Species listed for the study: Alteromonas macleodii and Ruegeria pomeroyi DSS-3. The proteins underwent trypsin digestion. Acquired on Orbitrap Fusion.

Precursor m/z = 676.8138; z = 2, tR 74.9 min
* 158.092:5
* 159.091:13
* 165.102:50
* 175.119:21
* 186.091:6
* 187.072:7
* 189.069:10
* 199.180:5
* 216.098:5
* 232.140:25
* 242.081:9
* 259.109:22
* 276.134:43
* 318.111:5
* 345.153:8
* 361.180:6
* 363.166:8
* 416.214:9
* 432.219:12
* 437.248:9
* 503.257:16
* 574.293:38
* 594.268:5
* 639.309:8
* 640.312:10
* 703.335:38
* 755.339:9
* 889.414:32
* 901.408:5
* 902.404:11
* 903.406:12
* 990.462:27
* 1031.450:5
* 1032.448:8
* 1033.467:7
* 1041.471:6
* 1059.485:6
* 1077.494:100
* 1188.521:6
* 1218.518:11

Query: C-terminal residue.
That is arginine (R).

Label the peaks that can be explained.
175.119 -> y_1+ +R; 232.140 -> y_2+ +G; 361.180 -> y_3+ +E; 432.219 -> y_4+ +A; 503.257 -> y_5+ +A; 574.293 -> y_6+ +A; 703.335 -> y_7+ +E; 889.414 -> y_8+ +W; 990.462 -> y_9+ +T; 1077.494 -> y_10+ +S; 276.134 -> b_2+ +FQ; 363.166 -> b_3+ +S; 158.092 -> y_1-NH3+; 1059.485 -> y_10-H2O+; 1188.521 -> y_11-NH3+; 259.109 -> b_2-NH3+; 345.153 -> b_3-H2O+; 903.406 -> b_8-H2O+; 187.072 -> int(EG); 216.098 -> int(QS); 159.091 -> Imm-W

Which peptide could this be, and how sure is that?
FQSTWEAAAEGR
Reliability: 99%
Alternatives: -